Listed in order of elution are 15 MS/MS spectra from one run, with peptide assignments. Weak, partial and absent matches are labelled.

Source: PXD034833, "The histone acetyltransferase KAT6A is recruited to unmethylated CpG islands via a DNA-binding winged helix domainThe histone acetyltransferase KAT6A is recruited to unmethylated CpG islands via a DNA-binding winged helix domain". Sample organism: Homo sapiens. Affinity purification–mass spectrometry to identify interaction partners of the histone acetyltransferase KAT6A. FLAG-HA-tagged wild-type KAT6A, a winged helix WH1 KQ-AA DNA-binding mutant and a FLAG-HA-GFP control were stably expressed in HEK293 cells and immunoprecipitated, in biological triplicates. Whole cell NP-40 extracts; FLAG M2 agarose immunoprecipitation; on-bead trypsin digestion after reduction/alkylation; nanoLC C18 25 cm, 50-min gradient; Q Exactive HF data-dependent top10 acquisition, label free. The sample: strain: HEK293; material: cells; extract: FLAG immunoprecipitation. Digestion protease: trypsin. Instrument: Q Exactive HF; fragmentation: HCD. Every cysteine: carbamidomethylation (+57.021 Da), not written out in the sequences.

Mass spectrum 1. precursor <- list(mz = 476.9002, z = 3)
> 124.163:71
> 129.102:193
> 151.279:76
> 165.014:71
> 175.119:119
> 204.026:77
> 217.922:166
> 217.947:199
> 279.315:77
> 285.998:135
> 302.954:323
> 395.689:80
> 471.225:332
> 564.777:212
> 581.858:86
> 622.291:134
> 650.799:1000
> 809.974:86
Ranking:
1. KGDFTRQEYER, 0.90
Elemental formula: C61H93N19O21
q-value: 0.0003
Neutral mass: 1427.679 Da
Residues the ladder does not order: F4-E10
Assignments: {"y1": 175.119, "y8(2+)": 564.777, "y9(2+)": 622.291, "y10(2+)": 650.799, "precursor-NH3(3+)": 471.225}

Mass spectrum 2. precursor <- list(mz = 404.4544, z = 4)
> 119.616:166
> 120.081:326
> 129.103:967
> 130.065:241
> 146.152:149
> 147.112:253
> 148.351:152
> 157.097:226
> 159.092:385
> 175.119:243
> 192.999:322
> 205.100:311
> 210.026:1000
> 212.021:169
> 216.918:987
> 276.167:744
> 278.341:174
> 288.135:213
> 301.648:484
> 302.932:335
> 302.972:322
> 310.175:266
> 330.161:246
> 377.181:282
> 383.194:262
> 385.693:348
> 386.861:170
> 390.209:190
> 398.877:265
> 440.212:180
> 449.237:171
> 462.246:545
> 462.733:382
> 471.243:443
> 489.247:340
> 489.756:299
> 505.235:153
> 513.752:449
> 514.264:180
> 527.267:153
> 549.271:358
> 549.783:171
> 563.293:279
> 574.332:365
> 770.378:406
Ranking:
1. KGDRSPEPGQTWTR, 0.90
Elemental formula: C68H107N23O23
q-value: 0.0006
Neutral mass: 1613.788 Da
Residues the ladder does not order: K1-E7, P8-G9
Assignments: {"y1": 175.119, "y2": 276.167, "y3": 462.246, "y4": 563.293, "b7": 770.378, "b7(2+)": 385.693, "b9(2+)": 462.733, "b7-NH3(2+)": 377.181, "Imm-W": 159.092}

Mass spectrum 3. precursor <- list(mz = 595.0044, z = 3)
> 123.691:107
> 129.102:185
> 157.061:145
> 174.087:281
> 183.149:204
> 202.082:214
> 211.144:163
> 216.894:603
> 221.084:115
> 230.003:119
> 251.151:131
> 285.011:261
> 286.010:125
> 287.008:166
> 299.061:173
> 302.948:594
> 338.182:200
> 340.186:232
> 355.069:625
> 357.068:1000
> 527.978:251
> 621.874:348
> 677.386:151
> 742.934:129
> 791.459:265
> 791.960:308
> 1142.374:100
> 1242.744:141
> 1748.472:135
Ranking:
1. NSPLEPDTSTPLKKKK, 0.60
Neutral mass: 1781.991 Da
Assignments: {"y11": 1242.744, "y11(2+)": 621.874, "y13(2+)": 742.934, "y14(2+)": 791.459, "y14(3+)": 527.978, "b2": 202.082, "y1-H2O": 129.102, "y12-H2O(2+)": 677.386, "a2": 174.087, "PLE internal": 340.186, "y14(2+)+i": 791.960}

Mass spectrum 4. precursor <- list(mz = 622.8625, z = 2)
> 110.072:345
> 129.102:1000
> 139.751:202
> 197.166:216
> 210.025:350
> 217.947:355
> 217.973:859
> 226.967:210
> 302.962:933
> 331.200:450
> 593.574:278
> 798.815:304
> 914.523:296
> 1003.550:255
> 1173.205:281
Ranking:
1. KILSNSSLAPSK, 0.60
Neutral mass: 1243.710 Da
Assignments: {"y3": 331.200, "y10": 1003.550, "b9": 914.523, "y1-H2O": 129.102}

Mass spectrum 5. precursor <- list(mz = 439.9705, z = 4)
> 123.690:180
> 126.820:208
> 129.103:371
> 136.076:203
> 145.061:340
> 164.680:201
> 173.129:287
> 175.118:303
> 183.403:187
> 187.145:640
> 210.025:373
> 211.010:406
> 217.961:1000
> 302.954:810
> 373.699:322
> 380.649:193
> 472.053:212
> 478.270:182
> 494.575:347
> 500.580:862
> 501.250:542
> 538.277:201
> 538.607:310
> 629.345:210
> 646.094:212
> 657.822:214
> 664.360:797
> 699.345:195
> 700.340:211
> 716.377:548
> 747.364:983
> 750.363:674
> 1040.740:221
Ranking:
1. GSLGEERNPTSKYYR, 0.90
Elemental formula: C75H117N23O26
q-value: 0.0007
Neutral mass: 1755.853 Da
Residues the ladder does not order: G1-S2, G4-T10
Assignments: {"y1": 175.118, "y3": 501.250, "y4": 629.345, "y5": 716.377, "y12(2+)": 750.363, "y12(3+)": 500.580, "y13(3+)": 538.277, "b2": 145.061, "y5-NH3": 699.345, "Imm-Y": 136.076, "y13(3+)+i": 538.607}

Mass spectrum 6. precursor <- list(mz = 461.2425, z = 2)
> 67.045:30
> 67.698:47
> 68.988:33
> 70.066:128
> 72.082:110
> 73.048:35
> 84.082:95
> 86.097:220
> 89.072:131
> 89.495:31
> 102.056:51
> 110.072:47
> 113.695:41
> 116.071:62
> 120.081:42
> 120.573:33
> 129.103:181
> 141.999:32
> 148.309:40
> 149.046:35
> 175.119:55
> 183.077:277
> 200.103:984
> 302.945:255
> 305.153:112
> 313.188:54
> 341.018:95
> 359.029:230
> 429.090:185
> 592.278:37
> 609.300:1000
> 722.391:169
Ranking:
1. AQIPSYSR, 0.90
Elemental formula: C40H64N12O13
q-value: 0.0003
Neutral mass: 920.470 Da
Residues the ladder does not order: A1-Q2, P4-S7
Assignments: {"y1": 175.119, "y5": 609.300, "y5(2+)": 305.153, "y6": 722.391, "b2": 200.103, "b3": 313.188, "y5-NH3": 592.278, "b2-NH3": 183.077, "Imm-P": 70.066, "Imm-L/I": 86.097}

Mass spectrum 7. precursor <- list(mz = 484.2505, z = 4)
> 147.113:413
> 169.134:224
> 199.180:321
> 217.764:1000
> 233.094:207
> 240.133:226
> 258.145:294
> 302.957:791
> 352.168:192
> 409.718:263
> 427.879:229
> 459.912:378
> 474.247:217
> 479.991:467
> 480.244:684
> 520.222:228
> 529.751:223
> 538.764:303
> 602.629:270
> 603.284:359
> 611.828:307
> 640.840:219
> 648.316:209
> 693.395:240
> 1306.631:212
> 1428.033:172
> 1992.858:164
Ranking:
1. KLEKVMEEEGLKDEEK, 0.90
Elemental formula: C82H140N20O31S
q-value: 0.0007
Neutral mass: 1932.973 Da
Residues the ladder does not order: L2-M6, G10-L11, D13-E15
Assignments: {"y1": 147.113, "y4": 520.222, "y5": 648.316, "y7(2+)": 409.718, "y9(2+)": 538.764, "y10(2+)": 603.284, "y15(3+)": 602.629, "y2-H2O": 258.145, "y9-H2O(2+)": 529.751, "precursor-NH3(4+)": 479.991, "precursor-NH3(4+)+i": 480.244}

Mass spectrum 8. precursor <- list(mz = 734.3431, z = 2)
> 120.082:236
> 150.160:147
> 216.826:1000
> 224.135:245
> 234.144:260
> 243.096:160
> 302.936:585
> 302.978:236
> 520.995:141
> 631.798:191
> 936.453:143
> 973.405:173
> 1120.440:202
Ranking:
1. NKCEIPSEEFSK, 0.60
Neutral mass: 1466.672 Da
Assignments: {"y2": 234.144, "y8": 936.453, "Imm-F": 120.082}

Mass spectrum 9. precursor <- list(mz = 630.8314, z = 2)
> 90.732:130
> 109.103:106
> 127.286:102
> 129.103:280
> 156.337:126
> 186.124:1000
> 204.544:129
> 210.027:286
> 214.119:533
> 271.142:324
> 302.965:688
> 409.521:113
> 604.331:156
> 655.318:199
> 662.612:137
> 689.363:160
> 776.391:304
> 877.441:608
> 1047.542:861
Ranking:
1. NVGLTSTNAEVR, 0.90
Elemental formula: C51H89N17O20
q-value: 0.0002
Neutral mass: 1259.648 Da
Residues the ladder does not order: N1-V2, T7-R12
Assignments: {"y6": 689.363, "y7": 776.391, "y8": 877.441, "y10": 1047.542, "b2": 214.119, "b3": 271.142, "a2": 186.124}

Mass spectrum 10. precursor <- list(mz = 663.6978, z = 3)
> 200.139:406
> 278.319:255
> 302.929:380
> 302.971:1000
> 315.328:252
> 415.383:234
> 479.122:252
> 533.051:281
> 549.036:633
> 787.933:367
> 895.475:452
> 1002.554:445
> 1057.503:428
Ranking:
1. AKSQGMALSLGDKINLSQK, 0.60
Neutral mass: 1988.072 Da
Assignments: {"y9": 1002.554, "y15(2+)": 787.933, "y17(2+)": 895.475, "b2": 200.139}

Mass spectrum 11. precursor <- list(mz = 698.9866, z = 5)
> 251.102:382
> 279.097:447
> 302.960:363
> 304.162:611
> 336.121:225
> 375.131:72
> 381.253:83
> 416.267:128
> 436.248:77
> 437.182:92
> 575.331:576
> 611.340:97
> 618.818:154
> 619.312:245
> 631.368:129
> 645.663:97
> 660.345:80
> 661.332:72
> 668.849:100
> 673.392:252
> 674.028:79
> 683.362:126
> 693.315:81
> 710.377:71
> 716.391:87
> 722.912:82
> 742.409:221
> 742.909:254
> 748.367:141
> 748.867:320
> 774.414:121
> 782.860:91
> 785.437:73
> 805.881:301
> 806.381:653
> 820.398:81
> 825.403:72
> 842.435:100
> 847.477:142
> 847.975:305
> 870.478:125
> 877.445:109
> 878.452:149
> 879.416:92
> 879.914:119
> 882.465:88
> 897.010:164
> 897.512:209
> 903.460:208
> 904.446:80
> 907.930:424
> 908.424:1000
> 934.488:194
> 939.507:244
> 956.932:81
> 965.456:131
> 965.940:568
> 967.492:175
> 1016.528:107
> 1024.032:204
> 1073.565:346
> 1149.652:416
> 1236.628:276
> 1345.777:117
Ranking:
1. GNIVKHPLTQELKECEGIVPVPLAEKLYSTK, 0.60
Neutral mass: 3489.897 Da
Assignments: {"y5": 611.340, "y8": 939.507, "y10": 1149.652, "y10(2+)": 575.331, "y12": 1345.777, "y12(2+)": 673.392, "y13(2+)": 722.912, "b17(2+)": 967.492, "b18(2+)": 1024.032, "b19(2+)": 1073.565, "b6-H2O": 631.368, "b14-H2O(2+)": 785.437}

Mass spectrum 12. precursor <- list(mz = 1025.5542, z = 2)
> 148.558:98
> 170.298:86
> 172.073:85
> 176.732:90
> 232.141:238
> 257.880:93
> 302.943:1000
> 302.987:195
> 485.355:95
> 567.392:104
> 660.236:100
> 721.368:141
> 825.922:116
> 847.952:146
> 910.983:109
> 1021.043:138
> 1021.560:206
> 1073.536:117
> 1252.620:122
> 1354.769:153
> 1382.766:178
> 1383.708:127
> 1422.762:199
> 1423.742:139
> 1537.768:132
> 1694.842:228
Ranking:
1. TKGLIDGLTKFFTPSPDGR, 0.90
Elemental formula: C93H148N24O28
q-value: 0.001
Neutral mass: 2049.094 Da
Residues the ladder does not order: T1-K2, G3-L4, G7-L8, T9-D17, G18-R19
Assignments: {"y2": 232.141, "y11": 1252.620, "y13": 1422.762, "y14": 1537.768, "y15(2+)": 825.922, "y17(2+)": 910.983}

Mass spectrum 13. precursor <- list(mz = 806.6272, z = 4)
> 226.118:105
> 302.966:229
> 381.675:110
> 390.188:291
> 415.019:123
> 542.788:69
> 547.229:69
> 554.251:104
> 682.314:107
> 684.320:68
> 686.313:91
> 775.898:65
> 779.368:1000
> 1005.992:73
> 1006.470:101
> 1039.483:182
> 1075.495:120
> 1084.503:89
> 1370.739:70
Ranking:
1. CPSVIEFGKYEIHTWYSSPYPQEYSR, 0.60
Neutral mass: 3222.480 Da
Assignments: {"y4": 554.251, "y5": 682.314, "y6": 779.368, "y6(2+)": 390.188, "y8": 1039.483, "b6": 686.313, "y6-NH3(2+)": 381.675, "b18-NH3(2+)": 1084.503, "PQ internal": 226.118}

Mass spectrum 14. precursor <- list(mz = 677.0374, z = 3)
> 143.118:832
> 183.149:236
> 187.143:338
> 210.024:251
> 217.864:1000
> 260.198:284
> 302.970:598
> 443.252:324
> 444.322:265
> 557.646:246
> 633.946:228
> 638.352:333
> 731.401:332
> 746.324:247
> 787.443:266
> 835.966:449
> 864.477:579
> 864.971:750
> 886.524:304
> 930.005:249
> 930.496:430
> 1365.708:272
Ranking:
1. GLMGPLTELDTKDVDALLK, 0.90
Elemental formula: C89H153N21O30S
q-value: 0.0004
Neutral mass: 2028.090 Da
Residues the ladder does not order: G1-L2, L6-D15, L18-K19
Assignments: {"y2": 260.198, "y3(2+)": 187.143, "y4": 444.322, "y14(2+)": 787.443, "y15(2+)": 835.966, "y16(2+)": 864.477, "y17(2+)": 930.005, "a2": 143.118, "y16(2+)+i": 864.971}

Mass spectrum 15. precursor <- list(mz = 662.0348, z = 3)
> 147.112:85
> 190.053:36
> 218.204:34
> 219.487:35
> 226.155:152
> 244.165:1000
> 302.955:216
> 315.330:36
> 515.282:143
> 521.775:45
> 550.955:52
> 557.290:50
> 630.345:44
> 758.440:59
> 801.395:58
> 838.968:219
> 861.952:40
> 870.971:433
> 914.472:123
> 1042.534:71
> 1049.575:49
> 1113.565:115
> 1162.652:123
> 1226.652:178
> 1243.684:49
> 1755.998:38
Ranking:
1. (ac)-M(ox)DLNRIIQALKGTIDPK, 0.99
Elemental formula: C86H150N24O27S
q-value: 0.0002
Neutral mass: 1983.083 Da
Residues the ladder does not order: D2-I6, G12-D15
Assignments: {"y1": 147.112, "y2": 244.165, "y6": 630.345, "y7": 758.440, "b1": 190.053, "b6": 801.395, "b7": 914.472, "b8": 1042.534, "b8(2+)": 521.775, "b9": 1113.565, "b9(2+)": 557.290, "b10": 1226.652, "b15(2+)": 870.971, "y2-H2O": 226.155, "b9-CH4SO": 1049.575, "b10-CH4SO": 1162.652, "b15-H2O(2+)": 861.952}